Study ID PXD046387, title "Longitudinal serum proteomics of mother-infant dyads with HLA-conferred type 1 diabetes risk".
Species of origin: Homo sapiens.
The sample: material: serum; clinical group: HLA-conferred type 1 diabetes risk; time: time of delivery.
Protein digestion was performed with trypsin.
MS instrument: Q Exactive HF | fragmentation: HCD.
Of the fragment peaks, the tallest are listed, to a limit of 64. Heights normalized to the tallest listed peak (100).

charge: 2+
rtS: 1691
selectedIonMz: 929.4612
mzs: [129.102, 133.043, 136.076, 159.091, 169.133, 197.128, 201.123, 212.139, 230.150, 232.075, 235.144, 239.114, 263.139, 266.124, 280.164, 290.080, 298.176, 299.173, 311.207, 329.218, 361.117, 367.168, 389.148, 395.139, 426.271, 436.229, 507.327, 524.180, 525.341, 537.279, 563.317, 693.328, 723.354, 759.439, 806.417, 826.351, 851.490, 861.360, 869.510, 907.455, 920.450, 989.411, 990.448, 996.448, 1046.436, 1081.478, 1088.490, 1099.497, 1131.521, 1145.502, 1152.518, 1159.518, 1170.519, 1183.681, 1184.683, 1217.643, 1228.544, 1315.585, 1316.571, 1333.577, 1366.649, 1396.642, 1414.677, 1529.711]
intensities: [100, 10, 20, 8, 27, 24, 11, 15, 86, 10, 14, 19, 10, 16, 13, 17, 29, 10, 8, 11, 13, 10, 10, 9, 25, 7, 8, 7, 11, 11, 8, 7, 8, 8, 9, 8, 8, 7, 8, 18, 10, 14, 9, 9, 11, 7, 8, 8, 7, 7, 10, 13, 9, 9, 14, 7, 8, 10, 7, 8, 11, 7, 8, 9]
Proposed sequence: not identified